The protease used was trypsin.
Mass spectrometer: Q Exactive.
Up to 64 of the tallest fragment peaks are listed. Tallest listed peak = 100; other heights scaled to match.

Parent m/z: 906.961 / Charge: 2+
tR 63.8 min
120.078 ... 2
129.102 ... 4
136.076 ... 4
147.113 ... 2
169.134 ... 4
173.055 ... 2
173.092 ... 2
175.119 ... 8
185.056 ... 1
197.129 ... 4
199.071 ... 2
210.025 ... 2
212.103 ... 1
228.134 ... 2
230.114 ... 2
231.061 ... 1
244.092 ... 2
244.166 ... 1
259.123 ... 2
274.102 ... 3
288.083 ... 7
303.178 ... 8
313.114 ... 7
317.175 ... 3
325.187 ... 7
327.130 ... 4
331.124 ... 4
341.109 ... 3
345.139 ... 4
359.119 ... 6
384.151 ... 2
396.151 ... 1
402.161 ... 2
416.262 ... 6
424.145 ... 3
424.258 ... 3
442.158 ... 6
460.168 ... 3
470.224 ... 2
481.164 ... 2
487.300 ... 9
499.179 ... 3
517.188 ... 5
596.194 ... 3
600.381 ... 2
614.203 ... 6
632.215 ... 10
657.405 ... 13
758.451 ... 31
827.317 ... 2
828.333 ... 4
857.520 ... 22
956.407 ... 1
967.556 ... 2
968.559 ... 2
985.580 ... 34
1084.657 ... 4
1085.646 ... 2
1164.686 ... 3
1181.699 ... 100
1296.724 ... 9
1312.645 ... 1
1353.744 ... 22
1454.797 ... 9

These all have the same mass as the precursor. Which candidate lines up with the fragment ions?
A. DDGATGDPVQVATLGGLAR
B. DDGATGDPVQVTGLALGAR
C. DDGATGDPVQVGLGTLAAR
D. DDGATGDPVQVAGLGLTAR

B, DDGATGDPVQVTGLALGAR.

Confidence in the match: near certain, 99%
Identified fragments:
175.119 y1
303.178 y3
416.262 y4
487.300 y5
600.381 y6
657.405 y7
758.451 y8
857.520 y9
985.580 y10
1181.699 y12
1296.724 y13
1353.744 y14
1454.797 y15
231.061 b2
288.083 b3
359.119 b4
460.168 b5
517.188 b6
632.215 b7
828.333 b9
968.559 y10-NH3
341.109 b4-H2O
442.158 b5-H2O
499.179 b6-H2O
614.203 b7-H2O
331.124 a4
169.134 int PV-CO
173.055 int DG
173.092 int AT
197.129 int PV
212.103 int GAT-H2O
228.134 int VQ
230.114 int GAT
244.092 int DGA
274.102 int TGD
325.187 int PVQ
345.139 int DGAT
424.258 int PVQV